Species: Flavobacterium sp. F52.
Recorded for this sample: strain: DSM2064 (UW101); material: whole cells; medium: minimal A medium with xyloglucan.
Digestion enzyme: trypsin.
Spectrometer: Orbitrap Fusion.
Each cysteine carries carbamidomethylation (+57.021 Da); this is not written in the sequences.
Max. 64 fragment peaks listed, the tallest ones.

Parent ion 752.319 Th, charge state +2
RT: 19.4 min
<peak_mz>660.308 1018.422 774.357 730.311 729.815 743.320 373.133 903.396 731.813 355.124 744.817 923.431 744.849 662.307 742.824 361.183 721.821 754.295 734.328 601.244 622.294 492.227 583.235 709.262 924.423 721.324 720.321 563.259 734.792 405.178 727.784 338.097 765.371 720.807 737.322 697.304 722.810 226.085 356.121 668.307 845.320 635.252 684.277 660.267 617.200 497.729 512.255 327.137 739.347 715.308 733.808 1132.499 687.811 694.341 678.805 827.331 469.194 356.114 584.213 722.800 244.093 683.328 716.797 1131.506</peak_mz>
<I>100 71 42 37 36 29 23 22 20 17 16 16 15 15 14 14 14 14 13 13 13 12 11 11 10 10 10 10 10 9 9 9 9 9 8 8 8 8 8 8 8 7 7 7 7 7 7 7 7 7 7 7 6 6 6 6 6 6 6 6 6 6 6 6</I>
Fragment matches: 226.085 (b2-H2O) | 244.093 (b2) | 355.124 (b3-H2O) | 356.114 (b3-NH3) | 361.183 (y3) | 373.133 (b3) | 469.194 (b4-NH3) | 492.227 (y4) | 563.259 (y5) | 583.235 (b5-H2O) | 584.213 (b5-NH3) | 601.244 (b5) | 660.308 (y6) | 678.805 (y12-H2O++) | 687.811 (y12++) | 743.320 (prec-H2O++) | 774.357 (y7) | 903.396 (y8) | 1018.422 (y9) | 1131.506 (y10)
Rank 1: ENEIDENPAMADR [high]
Modified residues: none; Elemental formula: C59H94N18O26S; Theoretical neutral mass: 1502.6307 Da; Matched intensity: 47%; Backbone bonds with an ion: 10 of 12; Precursor neutral mass: 1502.623 Da; Residues whose order the peaks leave open: A11-R13